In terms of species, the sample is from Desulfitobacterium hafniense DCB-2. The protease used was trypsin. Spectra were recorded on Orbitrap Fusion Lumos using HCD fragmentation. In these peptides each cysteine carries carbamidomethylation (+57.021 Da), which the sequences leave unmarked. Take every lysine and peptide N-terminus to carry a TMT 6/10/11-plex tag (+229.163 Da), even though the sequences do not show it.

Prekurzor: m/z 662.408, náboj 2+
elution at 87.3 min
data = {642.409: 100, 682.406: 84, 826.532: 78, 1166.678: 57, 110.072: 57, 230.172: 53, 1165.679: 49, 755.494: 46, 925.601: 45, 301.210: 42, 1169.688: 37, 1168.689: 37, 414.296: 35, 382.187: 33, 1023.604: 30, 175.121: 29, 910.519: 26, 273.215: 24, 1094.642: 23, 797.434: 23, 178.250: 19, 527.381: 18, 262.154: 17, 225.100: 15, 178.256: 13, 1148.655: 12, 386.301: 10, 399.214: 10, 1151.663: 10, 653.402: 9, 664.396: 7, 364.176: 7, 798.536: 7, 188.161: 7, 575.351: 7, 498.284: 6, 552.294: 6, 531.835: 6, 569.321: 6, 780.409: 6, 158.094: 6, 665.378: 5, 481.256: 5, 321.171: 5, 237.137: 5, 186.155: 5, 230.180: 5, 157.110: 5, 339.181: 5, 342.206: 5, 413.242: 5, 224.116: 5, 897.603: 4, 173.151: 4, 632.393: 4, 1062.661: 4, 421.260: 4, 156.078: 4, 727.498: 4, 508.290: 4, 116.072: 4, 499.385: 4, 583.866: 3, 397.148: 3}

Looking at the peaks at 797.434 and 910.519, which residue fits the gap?
Gap 113.085: leucine or isoleucine (L/I), residue mass 113.084.

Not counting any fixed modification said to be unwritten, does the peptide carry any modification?
None.

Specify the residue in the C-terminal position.
R (arginine).

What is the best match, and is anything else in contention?
1. ALLDLAVHSR | high, 99%

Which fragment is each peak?
642.409: b4, 682.406: y6, 826.532: b6, 110.072: Imm-H, 230.172: cleaved tag, 755.494: b5, 925.601: b7, 301.210: b1, 414.296: b2, 382.187: y3-17, 1023.604: y9, 175.121: y1, 910.519: y8, 273.215: a1, 797.434: y7, 527.381: b3, 262.154: y2, 225.100: int(HS), 386.301: a2, 399.214: y3, 653.402: precursor-18^2, 664.396: y6-18, 798.536: a6, 575.351: b9^2, 498.284: y4, 552.294: y5-17, 531.835: b8^2, 569.321: y5, 780.409: y7-17, 158.094: y1-17, 665.378: y6-17, 481.256: y4-17, 237.137: int(VH), 157.110: y1-18, 342.206: int(LLD), 413.242: int(LDLA), 897.603: a7, 1062.661: b8, 421.260: int(LAVH), 727.498: a5, 499.385: a3